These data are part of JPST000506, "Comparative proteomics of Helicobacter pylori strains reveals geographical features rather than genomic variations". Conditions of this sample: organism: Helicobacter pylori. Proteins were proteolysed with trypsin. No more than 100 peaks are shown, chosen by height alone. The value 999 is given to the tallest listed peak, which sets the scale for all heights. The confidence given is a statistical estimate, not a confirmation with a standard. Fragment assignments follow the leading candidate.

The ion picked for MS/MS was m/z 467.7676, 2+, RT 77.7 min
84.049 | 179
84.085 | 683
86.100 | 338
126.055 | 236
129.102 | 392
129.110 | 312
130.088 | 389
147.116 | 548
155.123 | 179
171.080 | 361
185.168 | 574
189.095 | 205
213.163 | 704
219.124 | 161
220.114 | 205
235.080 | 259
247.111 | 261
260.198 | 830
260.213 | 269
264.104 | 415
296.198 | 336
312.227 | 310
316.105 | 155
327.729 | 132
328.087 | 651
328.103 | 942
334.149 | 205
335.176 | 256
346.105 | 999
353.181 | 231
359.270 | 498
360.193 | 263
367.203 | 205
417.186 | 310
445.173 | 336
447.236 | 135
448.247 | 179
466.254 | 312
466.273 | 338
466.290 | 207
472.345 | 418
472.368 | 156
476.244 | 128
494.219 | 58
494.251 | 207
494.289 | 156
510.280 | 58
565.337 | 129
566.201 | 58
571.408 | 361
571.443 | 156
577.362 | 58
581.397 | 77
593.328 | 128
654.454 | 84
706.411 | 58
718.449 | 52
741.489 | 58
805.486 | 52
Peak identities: 260.20 y2 +LK, 359.27 y3 +V, 472.35 y4 +L, 571.41 y5 +V, 718.45 y6 +M(+15.99), 805.49 y7 +S, 129.10 y1-H2O, 130.09 y1-NH3, 654.45 y6-CH4SO, 741.49 y7-CH4SO, 346.11 b3-H2O, 445.17 b4-H2O, 312.23 internal-VLV, 360.19 internal-M(+15.99)VL
Plausible peptides:
  ESM(+15.99)VLVLK	firm, 99%
Modifications: oxidation on M3
Molecular formula: C41H75N9O13S
Calculated monoisotopic mass: 933.5205 Da
Matched intensity: 30%
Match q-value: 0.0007
Source protein: Large ribosomal subunit protein uL3 (rplC, P56031)
Protein's organism: Helicobacter pylori
Residues the ladder does not order: L7-K8